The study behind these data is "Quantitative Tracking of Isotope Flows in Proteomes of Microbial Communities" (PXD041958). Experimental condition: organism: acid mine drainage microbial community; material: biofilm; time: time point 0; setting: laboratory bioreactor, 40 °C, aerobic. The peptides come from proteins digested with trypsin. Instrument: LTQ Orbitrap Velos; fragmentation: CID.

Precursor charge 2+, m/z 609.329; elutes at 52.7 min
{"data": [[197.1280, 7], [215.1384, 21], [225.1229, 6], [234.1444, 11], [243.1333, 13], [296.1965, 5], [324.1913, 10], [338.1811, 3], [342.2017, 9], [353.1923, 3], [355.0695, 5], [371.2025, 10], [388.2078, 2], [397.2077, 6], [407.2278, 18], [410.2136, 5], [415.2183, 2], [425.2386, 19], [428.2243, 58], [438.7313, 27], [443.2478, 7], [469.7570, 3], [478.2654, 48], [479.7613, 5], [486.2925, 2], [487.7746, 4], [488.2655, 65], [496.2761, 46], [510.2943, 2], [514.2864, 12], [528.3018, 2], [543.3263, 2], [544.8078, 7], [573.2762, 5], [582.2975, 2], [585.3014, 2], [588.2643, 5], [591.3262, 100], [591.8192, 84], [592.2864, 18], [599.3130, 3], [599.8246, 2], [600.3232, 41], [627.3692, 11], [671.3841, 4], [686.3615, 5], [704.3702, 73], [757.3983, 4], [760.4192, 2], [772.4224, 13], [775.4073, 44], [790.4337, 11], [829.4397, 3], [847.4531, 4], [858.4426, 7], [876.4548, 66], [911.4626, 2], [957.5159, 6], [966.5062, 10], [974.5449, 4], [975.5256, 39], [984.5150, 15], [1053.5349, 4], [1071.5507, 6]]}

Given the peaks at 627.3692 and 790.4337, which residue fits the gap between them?
Spacing 163.0645 -> tyrosine (Y), residue mass 163.0633.

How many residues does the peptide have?
It contains 11 residues.

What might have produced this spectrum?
{"EIVTALYGHSK": 0.99}

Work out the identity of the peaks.
215.1384 a2; 225.1229 b2-H2O; 234.1444 y2; 243.1333 b2; 324.1913 b3-H2O; 342.2017 b3; 353.1923 y3-H2O; 371.2025 y3; 388.2078 y7^2; 410.2136 y4-H2O; 425.2386 b4-H2O; 428.2243 y4; 438.7313 y8^2; 443.2478 b4; 486.2925 a5; 488.2655 y9^2; 496.2761 b5-H2O; 514.2864 b5; 544.8078 y10^2; 573.2762 y5-H2O; 600.3232 p-H2O^2; 627.3692 b6; 686.3615 y6-H2O; 704.3702 y6; 757.3983 y7-H2O; 772.4224 b7-H2O; 775.4073 y7; 790.4337 b7; 829.4397 b8-H2O; 847.4531 b8; 858.4426 y8-H2O; 876.4548 y8; 957.5159 y9-H2O; 966.5062 b9-H2O; 975.5256 y9; 984.5150 b9; 1053.5349 b10-H2O; 1071.5507 b10

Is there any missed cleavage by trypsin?
None present.

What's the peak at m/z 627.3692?
Peak m/z 627.3692 -> b6: the first 6 residues (EIVTAL), charge 1+.